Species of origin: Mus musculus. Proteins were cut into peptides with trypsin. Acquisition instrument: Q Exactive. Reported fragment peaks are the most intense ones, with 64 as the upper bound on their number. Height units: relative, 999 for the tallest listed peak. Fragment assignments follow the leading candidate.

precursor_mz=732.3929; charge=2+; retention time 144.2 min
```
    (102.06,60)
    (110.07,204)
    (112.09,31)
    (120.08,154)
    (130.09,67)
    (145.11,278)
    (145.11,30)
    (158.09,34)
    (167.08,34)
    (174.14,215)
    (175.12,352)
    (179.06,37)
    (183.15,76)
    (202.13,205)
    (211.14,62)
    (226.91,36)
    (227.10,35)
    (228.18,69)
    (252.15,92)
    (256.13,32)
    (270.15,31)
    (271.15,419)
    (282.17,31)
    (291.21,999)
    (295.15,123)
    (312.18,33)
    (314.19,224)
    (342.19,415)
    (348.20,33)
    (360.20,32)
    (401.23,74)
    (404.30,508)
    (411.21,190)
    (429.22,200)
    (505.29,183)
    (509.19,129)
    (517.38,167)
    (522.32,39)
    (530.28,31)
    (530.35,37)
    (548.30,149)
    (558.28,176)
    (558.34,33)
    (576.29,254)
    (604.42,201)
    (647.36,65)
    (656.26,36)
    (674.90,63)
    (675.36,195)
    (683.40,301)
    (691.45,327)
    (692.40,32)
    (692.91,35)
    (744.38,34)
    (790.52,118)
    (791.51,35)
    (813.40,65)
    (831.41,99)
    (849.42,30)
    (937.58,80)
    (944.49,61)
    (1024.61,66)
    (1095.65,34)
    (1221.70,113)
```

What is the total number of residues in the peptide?
11 residues.

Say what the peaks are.
291.21 y1 +K(+144.10)
404.30 y2 +L
517.38 y3 +L
604.42 y4 +S
691.45 y5 +S
790.52 y6 +V
937.58 y7 +F
1024.61 y8 +S
1095.65 y9 +A
202.13 b1 +(+144.10)-G
271.15 b2-H3PO4
342.19 b3-H3PO4
429.22 b4-H3PO4
509.19 b4-H2O
576.29 b5-H3PO4
656.26 b5-H2O
675.36 b6-H3PO4
849.42 b8-H3PO4
174.14 a1
683.40 p-H3PO4^2
120.08 imm F
145.11 whole tag

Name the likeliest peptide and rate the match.
(+144.10)-GS(+79.97)ASFVSSLLK(+144.10) [firm]

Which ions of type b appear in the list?
b1.

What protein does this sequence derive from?
CDKN2A-interacting protein (Cdkn2aip, Q8BI72), residues 233 to 243.